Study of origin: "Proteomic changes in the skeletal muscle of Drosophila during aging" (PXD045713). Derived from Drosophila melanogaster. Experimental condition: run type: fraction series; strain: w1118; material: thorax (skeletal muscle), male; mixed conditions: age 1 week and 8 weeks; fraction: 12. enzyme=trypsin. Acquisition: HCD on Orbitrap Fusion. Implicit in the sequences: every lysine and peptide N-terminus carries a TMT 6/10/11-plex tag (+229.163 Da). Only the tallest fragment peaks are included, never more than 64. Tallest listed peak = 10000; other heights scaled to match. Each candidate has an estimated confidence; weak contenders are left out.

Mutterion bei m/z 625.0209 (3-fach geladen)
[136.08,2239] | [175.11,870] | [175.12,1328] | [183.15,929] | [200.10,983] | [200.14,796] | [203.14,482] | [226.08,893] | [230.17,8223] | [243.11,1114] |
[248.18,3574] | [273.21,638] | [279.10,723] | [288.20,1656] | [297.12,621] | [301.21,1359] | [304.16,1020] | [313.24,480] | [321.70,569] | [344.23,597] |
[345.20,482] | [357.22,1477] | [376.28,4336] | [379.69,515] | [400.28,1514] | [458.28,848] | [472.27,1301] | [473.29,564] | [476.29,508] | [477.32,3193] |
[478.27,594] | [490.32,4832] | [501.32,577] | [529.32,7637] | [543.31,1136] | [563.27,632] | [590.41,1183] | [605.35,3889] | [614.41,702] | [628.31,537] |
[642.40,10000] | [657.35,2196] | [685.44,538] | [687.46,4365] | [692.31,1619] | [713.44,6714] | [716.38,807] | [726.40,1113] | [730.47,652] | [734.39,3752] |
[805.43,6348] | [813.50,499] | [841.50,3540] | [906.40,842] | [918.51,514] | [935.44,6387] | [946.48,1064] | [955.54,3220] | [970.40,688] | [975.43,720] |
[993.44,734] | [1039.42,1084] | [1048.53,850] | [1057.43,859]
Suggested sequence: AVELAQNIAEDNK
Match probability: 99%
Other possibilities: none
Mods: only the fixed ones; Molecular formula: C75[13C]8H139N19[15N]2O27; Error: +2.7 ppm; Matched intensity: 58%; Bonds covered: 12 of 12; Organism: Drosophila melanogaster; Measured neutral mass: 1872.041 Da
Peak identities:
m/z 642.40: b4
m/z 230.17: intact tag
m/z 529.32: b3
m/z 713.44: b5
m/z 805.43: y5
m/z 490.32: y2
m/z 376.28: y1
m/z 605.35: y3
m/z 734.39: y4
m/z 841.50: b6
m/z 955.54: b7
m/z 400.28: b2
m/z 301.21: b1
m/z 243.11: int(QN)
m/z 200.10: int(AQ)
m/z 716.38: y4-H2O
m/z 614.41: a4
m/z 273.21: a1
m/z 501.32: a3
m/z 473.29: y2-NH3
m/z 685.44: a5
m/z 918.51: y6
m/z 813.50: a6